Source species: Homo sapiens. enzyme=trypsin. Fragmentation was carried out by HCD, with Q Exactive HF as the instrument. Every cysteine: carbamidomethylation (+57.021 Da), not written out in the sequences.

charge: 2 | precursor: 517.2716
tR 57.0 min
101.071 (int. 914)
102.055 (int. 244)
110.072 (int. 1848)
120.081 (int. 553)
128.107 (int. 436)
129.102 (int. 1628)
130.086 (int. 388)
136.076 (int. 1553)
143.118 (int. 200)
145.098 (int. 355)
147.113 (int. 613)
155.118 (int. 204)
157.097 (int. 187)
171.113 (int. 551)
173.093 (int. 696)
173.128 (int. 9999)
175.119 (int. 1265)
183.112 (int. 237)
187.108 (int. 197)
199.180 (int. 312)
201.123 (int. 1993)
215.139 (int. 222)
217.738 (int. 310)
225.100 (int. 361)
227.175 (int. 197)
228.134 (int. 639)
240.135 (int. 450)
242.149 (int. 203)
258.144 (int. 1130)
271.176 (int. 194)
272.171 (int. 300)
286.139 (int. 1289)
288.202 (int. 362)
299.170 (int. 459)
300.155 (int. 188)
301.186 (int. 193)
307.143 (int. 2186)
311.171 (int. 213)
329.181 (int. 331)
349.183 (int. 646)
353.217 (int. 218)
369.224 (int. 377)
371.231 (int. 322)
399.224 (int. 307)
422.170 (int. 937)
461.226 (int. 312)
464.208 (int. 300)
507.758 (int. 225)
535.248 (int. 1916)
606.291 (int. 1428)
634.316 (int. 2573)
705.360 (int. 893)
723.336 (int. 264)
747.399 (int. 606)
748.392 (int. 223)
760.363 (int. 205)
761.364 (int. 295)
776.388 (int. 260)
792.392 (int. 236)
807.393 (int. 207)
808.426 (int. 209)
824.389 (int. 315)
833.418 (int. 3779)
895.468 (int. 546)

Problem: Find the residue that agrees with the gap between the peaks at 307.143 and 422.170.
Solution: It works out to 115.027, which fits aspartate (D) (residue mass 115.027).

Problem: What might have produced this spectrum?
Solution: TVGAVALDCK [99%]

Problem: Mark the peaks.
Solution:
m/z 129.102: y1-H2O
m/z 130.086: y1-NH3
m/z 143.118: AV-CO internal
m/z 147.113: y1
m/z 157.097: VG internal
m/z 171.113: AV internal
m/z 173.128: a2
m/z 183.112: b2-H2O
m/z 201.123: b2
m/z 228.134: VGA internal
m/z 240.135: b3-H2O
m/z 242.149: AVA internal
m/z 258.144: b3
m/z 299.170: GAVA internal
m/z 300.155: ALD internal
m/z 301.186: a4
m/z 307.143: y2
m/z 311.171: b4-H2O
m/z 329.181: b4
m/z 399.224: VALD internal
m/z 422.170: y3
m/z 535.248: y4
m/z 606.291: y5
m/z 705.360: y6
m/z 833.418: y8